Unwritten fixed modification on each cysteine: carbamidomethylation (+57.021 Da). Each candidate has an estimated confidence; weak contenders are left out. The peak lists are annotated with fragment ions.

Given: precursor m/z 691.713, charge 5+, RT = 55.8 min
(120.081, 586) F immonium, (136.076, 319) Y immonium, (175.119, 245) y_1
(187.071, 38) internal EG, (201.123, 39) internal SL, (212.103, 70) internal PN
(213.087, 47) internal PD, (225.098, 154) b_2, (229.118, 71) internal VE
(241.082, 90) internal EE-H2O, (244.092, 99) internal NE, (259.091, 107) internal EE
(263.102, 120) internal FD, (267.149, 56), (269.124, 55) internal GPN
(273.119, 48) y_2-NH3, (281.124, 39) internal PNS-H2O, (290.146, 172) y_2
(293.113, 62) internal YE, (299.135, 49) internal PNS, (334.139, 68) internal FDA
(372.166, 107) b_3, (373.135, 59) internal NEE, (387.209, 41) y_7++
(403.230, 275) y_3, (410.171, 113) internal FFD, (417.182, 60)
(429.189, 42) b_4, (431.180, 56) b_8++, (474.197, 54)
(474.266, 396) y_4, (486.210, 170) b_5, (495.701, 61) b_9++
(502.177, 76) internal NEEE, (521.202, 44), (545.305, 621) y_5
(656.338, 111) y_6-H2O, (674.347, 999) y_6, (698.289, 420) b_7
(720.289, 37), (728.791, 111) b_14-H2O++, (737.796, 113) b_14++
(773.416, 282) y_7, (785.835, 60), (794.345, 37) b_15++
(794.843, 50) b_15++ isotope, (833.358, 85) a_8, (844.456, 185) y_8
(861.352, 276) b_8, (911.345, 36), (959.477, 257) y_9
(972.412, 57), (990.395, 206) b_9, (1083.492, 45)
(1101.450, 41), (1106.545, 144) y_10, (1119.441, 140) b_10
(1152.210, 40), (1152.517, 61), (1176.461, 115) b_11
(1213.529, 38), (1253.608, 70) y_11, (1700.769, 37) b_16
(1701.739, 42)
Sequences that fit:
1) SHFGGPDYEEGPNSLINEEEFFDAVEAALDR	99%
Elemental formula: C152H216N38O55
Monoisotopic mass: 3453.5273 Da
Bond coverage: 23 of 30
Measured neutral mass: 3453.529 Da

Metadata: The sample was obtained from Homo sapiens. The digesting enzyme was trypsin. Fragmentation: HCD.